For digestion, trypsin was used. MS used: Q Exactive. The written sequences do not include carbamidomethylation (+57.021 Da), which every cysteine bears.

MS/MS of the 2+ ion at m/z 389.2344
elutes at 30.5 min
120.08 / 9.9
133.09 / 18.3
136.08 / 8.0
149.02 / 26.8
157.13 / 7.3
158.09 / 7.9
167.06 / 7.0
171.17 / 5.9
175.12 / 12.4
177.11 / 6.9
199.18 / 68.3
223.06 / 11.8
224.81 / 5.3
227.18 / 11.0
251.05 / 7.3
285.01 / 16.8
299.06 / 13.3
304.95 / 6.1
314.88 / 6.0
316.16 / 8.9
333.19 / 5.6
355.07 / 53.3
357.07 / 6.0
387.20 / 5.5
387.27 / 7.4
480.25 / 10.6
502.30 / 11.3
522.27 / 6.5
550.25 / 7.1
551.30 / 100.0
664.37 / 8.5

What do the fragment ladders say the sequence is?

Charge 2+ and m/z 389.2344 put the neutral mass of the precursor at 776.454 Da.

In the y series, reading runs from the C-terminus and begins at water plus a proton (19.018):
y1 175.12: +156.10 = R
y3 333.19: +158.07 = possibly A + S, or G + T
y4 480.25: +147.06 = F
y5 551.30: +71.05 = A
y6 664.37: +113.07 = L/I
MH+ exceeds the last y ion by 113.09, corresponding to L/I

Combined: LLAF{158.07}R. These steps give only the mass of each gap. L is written for L/I.

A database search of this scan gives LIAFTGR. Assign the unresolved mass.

TG accounts for the 158.07 gap (calc. 158.069).
Its calculated mass is 776.454 Da, and the precursor gives 776.454.

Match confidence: 99%
Peak annotations:
| m/z | ion |
|---|---|
| 175.12 | y1 |
| 333.19 | y3 |
| 480.25 | y4 |
| 551.30 | y5 |
| 664.37 | y6 |
| 227.18 | b2 |
| 158.09 | y1-NH3 |
| 316.16 | y3-NH3 |
| 199.18 | a2 |
| 120.08 | imm(F) |